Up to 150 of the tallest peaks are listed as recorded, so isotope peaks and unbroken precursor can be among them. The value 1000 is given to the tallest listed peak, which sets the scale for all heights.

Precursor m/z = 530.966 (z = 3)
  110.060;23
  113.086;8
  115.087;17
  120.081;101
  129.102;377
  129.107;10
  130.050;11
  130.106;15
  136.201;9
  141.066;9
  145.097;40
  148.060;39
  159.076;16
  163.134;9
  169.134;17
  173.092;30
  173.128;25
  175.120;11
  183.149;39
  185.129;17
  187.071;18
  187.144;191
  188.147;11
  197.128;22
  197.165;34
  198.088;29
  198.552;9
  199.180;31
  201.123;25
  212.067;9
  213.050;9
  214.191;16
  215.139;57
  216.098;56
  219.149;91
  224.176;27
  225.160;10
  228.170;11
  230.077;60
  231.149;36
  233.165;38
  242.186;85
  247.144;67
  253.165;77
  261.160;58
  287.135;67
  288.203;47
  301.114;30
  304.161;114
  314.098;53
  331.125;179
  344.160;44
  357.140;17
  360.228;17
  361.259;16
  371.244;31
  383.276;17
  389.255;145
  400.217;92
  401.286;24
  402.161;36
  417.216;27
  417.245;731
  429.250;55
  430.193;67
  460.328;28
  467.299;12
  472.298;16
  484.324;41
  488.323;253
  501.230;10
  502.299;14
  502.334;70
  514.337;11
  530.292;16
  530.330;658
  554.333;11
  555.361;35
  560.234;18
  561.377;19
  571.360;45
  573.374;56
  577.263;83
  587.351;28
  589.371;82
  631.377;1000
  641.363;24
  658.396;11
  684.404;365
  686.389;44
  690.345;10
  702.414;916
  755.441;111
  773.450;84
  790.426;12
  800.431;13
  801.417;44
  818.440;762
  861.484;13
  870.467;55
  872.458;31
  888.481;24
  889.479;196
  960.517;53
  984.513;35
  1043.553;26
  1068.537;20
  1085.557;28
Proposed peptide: KLFVTNDAATILRE, very strong
Mods: none; Theoretical neutral mass: 1589.8777 Da; Share of listed intensity explained: 76%; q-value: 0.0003; Taxon: Homo sapiens; Observed mass: 1589.876 Da
Assignments: 631.377 -> y5 | 702.414 -> y6 | 818.440 -> b7 | 417.245 -> y3 | 684.404 -> y6-H2O | 488.323 -> b4 | 889.479 -> b8 | 187.144 -> int. TI-CO | 331.125 -> int. TND | 389.255 -> b3 | 304.161 -> y2 | 755.441 -> y7-H2O | 120.081 -> Imm-F | 400.217 -> y3-NH3 | 219.149 -> int. FV-CO | 242.186 -> b2 | 773.450 -> y7 | 589.371 -> b5 | 287.135 -> y2-NH3 | 430.193 -> int. VTND | 247.144 -> int. FV | 230.077 -> int. ND | 261.160 -> int. LF | 215.139 -> int. TI | 216.098 -> int. TN | 870.467 -> y8-H2O | 960.517 -> b9 | 571.360 -> b5-H2O | 686.389 -> b6-NH3 | 801.417 -> b7-NH3 | 484.324 -> int. TILR | 145.097 -> int. AT-CO | 148.060 -> y1 | 233.165 -> int. LF-CO | 402.161 -> int. TNDA | 984.513 -> y9-H2O | 872.458 -> b8-NH3 | 371.244 -> b3-H2O | 301.114 -> int. NDA | 173.092 -> int. AT | 198.088 -> int. TN-H2O | 460.328 -> a4 | 1085.557 -> y10-H2O | 224.176 -> b2-H2O | 1043.553 -> b10-H2O | 201.123 -> int. VT | 173.128 -> int. VT-CO | 888.481 -> y8 | 197.128 -> int. TI-H2O | 561.377 -> a5 | 187.071 -> int. DA | 360.228 -> int. LFV | 383.276 -> int. ILR | 361.259 -> a3 | 159.076 -> int. DA-CO | 214.191 -> a2 | 861.484 -> a8 | 800.431 -> b7-H2O | 188.147 -> int. TI-CO M+1 | 130.050 -> y1-H2O | 225.160 -> b2-NH3

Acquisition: Sample organism: Homo sapiens. The proteins had been digested by Glu-C. The mass spectrometer was Q Exactive. Multiply charged fragments may be listed at their singly charged m/z, since the data were charge-deconvoluted.